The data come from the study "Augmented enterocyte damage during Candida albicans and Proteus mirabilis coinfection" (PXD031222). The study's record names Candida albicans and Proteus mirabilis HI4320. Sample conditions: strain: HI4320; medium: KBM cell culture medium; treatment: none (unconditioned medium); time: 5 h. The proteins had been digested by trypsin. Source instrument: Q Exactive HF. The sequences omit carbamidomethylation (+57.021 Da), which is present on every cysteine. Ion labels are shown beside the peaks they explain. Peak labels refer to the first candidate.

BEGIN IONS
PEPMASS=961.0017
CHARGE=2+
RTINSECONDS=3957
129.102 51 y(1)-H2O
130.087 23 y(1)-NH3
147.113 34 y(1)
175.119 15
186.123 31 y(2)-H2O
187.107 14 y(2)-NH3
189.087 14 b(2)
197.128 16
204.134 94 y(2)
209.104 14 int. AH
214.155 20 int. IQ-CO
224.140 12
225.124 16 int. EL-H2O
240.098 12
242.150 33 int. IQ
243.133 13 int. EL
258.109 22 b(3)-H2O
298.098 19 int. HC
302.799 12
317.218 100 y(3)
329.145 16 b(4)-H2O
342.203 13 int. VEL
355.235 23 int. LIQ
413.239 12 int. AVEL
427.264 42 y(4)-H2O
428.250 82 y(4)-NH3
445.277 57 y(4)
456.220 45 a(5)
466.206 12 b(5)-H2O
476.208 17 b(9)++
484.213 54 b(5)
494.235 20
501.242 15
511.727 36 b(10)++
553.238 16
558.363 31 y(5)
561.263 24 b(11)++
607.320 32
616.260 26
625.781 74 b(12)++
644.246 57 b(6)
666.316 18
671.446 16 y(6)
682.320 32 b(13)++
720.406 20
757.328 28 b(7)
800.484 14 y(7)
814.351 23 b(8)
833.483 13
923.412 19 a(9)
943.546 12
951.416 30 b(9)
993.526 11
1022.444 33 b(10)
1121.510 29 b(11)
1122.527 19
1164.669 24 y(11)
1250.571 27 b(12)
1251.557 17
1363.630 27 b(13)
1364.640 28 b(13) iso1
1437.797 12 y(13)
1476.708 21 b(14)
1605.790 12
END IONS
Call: STSAHCIGHAVELIQLGK
Probability: 99%
Modified residues: only the fixed ones | Molecular formula: C82H137N25O26S | Monoisotopic mass: 1919.9887 Da | Precursor error: +0.1 ppm | Share of listed intensity explained: 83% | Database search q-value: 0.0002 | Source protein: 3-oxoacyl-[acyl-carrier-protein] synthase 1 (fabB, B4EZG2) | Observed mass: 1919.989 Da | Termini: one end was not made by the enzyme | Order not shown by the fragments: S1-T2, S3-H5